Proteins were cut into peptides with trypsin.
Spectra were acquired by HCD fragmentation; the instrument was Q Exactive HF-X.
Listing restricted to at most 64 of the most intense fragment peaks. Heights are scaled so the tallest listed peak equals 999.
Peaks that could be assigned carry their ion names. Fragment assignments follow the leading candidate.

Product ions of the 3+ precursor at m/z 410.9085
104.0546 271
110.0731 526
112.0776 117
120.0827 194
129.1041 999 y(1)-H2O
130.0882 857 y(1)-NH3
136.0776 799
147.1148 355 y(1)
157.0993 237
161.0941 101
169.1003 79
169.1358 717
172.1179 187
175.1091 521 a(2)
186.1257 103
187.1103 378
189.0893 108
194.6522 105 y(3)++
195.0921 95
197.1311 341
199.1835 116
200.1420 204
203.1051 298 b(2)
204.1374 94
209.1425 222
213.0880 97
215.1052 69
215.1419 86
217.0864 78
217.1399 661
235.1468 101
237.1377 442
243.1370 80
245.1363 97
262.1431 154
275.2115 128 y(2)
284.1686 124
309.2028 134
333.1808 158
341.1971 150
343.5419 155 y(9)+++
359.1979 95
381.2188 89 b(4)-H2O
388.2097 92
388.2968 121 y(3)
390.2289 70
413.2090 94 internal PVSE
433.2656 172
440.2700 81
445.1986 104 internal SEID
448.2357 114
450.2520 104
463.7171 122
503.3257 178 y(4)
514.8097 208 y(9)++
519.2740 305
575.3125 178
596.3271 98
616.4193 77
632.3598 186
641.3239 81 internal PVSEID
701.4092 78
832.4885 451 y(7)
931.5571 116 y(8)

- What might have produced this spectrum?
  TTPVSEIDLKK [99%]